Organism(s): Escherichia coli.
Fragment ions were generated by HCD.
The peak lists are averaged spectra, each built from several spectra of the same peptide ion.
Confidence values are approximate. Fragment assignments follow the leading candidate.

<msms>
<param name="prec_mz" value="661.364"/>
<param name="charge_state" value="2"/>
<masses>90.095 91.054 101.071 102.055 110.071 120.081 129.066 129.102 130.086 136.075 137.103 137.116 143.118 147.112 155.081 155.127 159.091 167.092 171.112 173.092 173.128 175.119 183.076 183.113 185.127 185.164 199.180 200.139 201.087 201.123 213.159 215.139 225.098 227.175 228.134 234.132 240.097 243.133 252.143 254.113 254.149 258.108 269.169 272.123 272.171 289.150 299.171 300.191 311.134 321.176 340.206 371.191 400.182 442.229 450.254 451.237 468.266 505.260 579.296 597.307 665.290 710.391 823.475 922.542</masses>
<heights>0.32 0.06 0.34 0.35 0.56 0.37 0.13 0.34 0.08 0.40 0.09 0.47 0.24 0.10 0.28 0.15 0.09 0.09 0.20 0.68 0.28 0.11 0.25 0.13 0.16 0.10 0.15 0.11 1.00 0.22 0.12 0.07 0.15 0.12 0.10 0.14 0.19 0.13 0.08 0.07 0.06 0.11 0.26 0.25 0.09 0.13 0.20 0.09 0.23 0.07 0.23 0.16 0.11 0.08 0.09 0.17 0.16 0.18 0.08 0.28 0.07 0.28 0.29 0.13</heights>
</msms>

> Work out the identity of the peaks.
155.13 is y1+; 269.17 is y2+; 340.21 is y3+; 468.27 is y4+; 597.31 is y5+; 710.39 is y6+; 823.48 is y7+; 922.54 is y8+; 201.09 is b2+; 272.12 is b3+; 400.18 is b4+; 137.12 is y1-H2O+; 252.14 is y2-NH3+; 450.25 is y4-H2O+; 451.24 is y4-NH3+; 579.30 is y5-H2O+; 183.08 is b2-H2O+; 254.11 is b3-H2O+; 173.09 is a2+; 299.17 is AQV internal; 371.19 is IEQ internal; 442.23 is IEQA internal; 101.07 is immonium Q; 102.06 is immonium E

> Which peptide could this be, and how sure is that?
AEAQVIIEQANK(+8) (confident, 99%)

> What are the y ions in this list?
y1, y2, y3, y4, y5, y6, y7 and y8.

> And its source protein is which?
ATP synthase subunit b (atpF, P0ABA0), residues 70 to 81.